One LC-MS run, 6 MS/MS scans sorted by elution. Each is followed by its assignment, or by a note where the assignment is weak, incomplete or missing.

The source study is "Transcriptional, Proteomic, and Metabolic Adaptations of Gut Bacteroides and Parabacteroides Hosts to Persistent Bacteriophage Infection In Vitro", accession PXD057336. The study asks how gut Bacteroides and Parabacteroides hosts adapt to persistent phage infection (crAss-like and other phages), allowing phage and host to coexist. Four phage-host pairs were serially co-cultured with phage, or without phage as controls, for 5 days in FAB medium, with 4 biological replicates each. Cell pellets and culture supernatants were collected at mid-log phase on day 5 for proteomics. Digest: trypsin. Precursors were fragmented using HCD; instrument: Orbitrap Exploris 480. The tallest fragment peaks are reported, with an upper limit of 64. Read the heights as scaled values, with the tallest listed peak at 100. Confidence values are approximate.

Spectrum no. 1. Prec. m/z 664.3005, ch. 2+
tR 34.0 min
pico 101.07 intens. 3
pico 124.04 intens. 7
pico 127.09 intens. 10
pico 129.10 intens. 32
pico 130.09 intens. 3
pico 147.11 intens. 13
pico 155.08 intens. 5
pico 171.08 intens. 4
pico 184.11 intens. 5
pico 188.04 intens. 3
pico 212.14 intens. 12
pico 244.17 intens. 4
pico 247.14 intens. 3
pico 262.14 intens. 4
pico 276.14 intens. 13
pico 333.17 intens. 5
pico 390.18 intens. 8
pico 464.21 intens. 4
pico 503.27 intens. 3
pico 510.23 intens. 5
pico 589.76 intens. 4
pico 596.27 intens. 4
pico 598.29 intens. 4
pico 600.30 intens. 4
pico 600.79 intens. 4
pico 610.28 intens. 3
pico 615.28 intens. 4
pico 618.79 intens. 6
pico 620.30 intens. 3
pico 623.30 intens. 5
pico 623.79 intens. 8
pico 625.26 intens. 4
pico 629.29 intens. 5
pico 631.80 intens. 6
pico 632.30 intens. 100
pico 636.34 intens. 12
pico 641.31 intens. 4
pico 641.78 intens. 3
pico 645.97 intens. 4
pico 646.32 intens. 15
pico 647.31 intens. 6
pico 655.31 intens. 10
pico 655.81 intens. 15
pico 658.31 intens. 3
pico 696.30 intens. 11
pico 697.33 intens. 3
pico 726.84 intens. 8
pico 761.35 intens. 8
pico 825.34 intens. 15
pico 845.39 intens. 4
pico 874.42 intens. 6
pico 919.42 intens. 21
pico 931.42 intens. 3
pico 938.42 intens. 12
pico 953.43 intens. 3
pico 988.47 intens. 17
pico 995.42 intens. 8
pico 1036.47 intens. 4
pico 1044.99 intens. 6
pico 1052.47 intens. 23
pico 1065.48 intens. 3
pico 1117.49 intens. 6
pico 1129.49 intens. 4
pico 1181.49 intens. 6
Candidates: {"M[Oxidation]KNIEADTSM[Oxidation]R": "confident"}
Assigned peaks: 510.23 [y4], 625.26 [y5], 696.30 [y6], 825.34 [y7], 938.42 [y8], 1052.47 [y9], 276.14 [b2], 390.18 [b3], 503.27 [b4], 632.30 [b5], 919.42 [b8], 761.35 [y7-CH4SO], 874.42 [y8-CH4SO], 988.47 [y9-CH4SO], 212.14 [b2-CH4SO], 615.28 [b5-NH3], 655.31 [parent-H2O++], 655.81 [parent-H2O++ isotope]

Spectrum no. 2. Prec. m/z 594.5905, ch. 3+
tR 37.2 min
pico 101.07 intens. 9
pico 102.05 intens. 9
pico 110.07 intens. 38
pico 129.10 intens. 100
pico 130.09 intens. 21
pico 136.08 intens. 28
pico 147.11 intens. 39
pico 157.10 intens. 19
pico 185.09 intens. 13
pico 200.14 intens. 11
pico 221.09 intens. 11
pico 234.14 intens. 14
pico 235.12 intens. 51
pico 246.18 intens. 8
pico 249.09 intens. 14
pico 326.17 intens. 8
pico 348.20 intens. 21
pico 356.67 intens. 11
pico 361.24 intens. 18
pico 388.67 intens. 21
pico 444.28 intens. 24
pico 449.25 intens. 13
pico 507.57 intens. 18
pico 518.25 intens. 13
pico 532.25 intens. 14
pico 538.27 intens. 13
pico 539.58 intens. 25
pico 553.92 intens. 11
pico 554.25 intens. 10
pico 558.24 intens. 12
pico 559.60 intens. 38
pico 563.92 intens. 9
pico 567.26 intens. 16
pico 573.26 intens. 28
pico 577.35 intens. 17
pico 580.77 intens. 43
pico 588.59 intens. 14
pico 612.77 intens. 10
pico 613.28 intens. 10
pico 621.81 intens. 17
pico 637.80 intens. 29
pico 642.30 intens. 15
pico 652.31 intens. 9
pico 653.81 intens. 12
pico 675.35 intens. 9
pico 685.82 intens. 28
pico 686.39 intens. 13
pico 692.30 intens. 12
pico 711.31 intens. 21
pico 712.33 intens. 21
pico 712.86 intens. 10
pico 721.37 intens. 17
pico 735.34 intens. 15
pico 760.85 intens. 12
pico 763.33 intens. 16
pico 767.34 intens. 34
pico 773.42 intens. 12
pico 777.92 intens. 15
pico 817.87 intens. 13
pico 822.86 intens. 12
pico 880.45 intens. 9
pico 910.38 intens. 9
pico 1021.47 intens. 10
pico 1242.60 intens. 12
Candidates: {"M[Oxidation]TYSHEVEHM[Oxidation]C[Carbamidomethyl]VVK": "confident"}
Assigned peaks: 147.11 [y1], 246.18 [y2], 652.31 [y5], 642.30 [y10++], 685.82 [y11++], 767.34 [y12++], 817.87 [y13++], 249.09 [b2], 129.10 [y1-H2O], 130.09 [y1-NH3], 653.81 [y11-CH4SO++], 735.34 [y12-CH4SO++], 185.09 [b2-CH4SO], 221.09 [a2], 573.26 [parent-CH4SO+++], 588.59 [parent-H2O+++], 102.05 [imm E], 110.07 [imm H], 136.08 [imm Y]

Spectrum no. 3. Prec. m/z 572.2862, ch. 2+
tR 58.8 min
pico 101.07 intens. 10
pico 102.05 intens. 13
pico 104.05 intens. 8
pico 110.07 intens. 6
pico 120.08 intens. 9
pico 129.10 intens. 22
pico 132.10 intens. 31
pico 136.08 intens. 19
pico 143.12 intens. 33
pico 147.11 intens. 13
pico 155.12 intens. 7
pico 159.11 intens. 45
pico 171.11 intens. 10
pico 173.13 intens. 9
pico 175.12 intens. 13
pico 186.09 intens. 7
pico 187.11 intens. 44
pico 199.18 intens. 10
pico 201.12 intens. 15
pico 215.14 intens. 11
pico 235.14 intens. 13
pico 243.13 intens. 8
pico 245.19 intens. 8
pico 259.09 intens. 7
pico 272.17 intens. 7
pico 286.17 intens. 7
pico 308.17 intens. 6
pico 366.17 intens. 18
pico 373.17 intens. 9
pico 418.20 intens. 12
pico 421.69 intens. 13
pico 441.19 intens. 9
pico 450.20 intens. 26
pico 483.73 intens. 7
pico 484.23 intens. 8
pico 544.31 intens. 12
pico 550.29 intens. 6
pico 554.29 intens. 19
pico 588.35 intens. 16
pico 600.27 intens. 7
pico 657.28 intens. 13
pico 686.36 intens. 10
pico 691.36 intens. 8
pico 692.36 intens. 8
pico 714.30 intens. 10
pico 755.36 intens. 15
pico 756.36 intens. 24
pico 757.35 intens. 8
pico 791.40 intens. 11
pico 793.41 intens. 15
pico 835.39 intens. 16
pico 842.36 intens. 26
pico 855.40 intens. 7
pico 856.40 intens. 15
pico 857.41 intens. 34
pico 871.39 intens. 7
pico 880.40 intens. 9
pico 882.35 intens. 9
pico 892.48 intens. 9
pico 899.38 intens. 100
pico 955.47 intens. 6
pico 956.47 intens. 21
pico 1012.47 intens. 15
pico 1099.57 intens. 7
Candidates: {"VAHAM[Oxidation]MGQGII": "tentative", "VAHAMM[Oxidation]GQGII": "tentative"}
These differ only in where the modification sits.
Assigned peaks under the best match: 132.10 [y1], 245.19 [y2], 171.11 [b2], 308.17 [b3], 657.28 [b6], 714.30 [b7], 842.36 [b8], 421.69 [b8++], 899.38 [b9], 450.20 [b9++], 1012.47 [b10], 835.39 [b9-CH4SO], 882.35 [b9-NH3], 441.19 [b9-H2O++], 143.12 [a2], 871.39 [a9], 101.07 [imm Q], 104.05 [imm M], 110.07 [imm H]

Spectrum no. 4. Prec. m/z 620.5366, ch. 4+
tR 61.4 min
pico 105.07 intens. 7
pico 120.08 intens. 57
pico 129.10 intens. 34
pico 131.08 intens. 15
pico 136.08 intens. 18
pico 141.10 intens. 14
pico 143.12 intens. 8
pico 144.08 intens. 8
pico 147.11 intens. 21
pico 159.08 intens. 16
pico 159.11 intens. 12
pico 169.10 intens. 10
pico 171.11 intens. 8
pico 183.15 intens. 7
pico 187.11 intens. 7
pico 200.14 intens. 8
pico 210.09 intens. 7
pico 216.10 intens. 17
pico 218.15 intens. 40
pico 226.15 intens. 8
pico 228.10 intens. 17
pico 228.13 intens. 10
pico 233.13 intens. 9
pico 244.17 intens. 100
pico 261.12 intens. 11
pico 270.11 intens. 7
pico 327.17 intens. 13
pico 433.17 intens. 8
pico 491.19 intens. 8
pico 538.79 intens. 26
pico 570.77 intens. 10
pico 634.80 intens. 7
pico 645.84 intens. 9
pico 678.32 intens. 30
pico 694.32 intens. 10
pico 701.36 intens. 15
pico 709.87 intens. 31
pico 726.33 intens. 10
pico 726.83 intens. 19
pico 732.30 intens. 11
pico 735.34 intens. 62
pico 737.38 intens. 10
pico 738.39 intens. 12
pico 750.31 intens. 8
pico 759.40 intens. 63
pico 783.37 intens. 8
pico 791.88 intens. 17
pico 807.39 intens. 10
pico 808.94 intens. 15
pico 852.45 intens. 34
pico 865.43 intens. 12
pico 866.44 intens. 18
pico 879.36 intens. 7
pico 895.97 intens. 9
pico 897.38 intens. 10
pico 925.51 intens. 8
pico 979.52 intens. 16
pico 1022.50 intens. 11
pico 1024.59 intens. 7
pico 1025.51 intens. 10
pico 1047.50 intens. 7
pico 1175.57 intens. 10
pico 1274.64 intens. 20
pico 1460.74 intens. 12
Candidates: {"APMFDTSFINSQTSHDRNPDAK": "fairly confident"}
Assigned peaks: 147.11 [y1], 218.15 [y2], 570.77 [y10++], 634.80 [y11++], 678.32 [y12++], 735.34 [y13++], 791.88 [y14++], 169.10 [b2], 750.31 [b7], 897.38 [b8], 129.10 [y1-H2O], 200.14 [y2-H2O], 726.33 [y13-H2O++], 726.83 [y13-NH3++], 783.37 [y14-NH3++], 732.30 [b7-H2O], 879.36 [b8-H2O], 141.10 [a2], 120.08 [imm F]

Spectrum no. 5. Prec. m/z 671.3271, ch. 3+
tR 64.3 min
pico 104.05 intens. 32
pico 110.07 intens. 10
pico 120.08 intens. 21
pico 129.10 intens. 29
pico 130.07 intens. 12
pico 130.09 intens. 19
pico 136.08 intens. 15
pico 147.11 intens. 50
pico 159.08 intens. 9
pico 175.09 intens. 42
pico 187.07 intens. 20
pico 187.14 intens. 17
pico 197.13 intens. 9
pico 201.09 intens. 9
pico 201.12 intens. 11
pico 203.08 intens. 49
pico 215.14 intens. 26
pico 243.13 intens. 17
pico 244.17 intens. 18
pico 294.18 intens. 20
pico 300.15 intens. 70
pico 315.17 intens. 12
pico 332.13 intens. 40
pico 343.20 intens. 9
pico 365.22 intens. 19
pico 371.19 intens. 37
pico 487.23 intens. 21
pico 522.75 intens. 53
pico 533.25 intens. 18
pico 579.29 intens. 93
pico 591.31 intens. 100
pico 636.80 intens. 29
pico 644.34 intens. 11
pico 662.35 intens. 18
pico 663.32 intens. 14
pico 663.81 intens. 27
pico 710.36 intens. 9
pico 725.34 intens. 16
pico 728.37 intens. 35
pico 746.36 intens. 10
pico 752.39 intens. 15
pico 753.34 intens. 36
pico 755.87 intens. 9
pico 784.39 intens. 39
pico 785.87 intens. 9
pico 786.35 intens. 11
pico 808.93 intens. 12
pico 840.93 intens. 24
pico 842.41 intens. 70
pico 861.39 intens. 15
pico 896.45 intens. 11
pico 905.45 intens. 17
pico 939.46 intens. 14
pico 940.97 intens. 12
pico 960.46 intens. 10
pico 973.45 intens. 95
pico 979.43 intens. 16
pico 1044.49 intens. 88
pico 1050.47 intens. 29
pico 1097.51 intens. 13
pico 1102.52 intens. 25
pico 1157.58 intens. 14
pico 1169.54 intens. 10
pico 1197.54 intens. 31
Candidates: {"MAELGTQLAHVDGGVPNM[Oxidation]R": "confident"}
Assigned peaks: 533.25 [y4], 746.36 [y7], 861.39 [y8], 960.46 [y9], 1097.51 [y10], 755.87 [y14++], 784.39 [y15++], 840.93 [y16++], 905.45 [y17++], 940.97 [y18++], 203.08 [b2], 332.13 [b3], 752.39 [y15-CH4SO++], 808.93 [y16-CH4SO++], 896.45 [y17-H2O++], 175.09 [a2], 300.15 [internal ELG], 343.20 [internal TQL], 371.19 [internal AELG], 104.05 [imm M], 110.07 [imm H]

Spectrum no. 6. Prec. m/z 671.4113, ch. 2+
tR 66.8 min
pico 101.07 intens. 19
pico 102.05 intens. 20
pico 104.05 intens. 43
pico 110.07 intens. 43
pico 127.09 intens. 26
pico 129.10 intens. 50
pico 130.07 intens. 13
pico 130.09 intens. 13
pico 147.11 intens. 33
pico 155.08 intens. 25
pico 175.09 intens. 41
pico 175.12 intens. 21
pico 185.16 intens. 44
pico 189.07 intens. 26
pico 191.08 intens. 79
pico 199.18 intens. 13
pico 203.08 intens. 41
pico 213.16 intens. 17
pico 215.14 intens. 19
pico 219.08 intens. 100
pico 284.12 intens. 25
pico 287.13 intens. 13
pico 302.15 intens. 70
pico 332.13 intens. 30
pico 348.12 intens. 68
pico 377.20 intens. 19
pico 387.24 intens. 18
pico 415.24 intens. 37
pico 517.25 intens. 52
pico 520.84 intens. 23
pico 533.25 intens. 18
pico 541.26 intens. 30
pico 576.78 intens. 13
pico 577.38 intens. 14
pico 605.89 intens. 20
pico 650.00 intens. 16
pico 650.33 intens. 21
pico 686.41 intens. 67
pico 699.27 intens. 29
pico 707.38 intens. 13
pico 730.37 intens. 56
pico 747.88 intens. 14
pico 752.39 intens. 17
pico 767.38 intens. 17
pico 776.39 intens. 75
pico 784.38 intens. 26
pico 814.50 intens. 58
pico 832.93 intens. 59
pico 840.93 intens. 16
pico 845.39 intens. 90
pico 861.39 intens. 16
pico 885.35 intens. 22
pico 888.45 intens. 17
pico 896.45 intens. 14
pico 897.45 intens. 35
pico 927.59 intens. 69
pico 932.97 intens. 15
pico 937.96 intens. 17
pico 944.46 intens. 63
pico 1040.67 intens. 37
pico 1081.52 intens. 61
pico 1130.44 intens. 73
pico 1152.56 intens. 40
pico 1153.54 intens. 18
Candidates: {"MGIIIKPLVTEK": "fairly confident", "MGIIIKPIVTEK": "doubtful"}
The sequence fits with Ile and with Leu.
Assigned peaks under the best match: 147.11 [y1], 377.20 [y3], 686.41 [y6], 814.50 [y7], 927.59 [y8], 1040.67 [y9], 520.84 [y9++], 577.38 [y10++], 605.89 [y11++], 189.07 [b2], 302.15 [b3], 415.24 [b4], 129.10 [y1-H2O], 130.09 [y1-NH3], 387.24 [a4], 102.05 [imm E], 104.05 [imm M]
Likely also present: M[Oxidation]AELGTQLAHVDGGVPNMR, 3+, precursor 671.32. Ions: 175.12 [y1], 219.08 [b2], 348.12 [b3], 517.25 [y4], 730.37 [y7], 845.39 [y8], 944.46 [y9], 1081.52 [y10], 1152.56 [y11]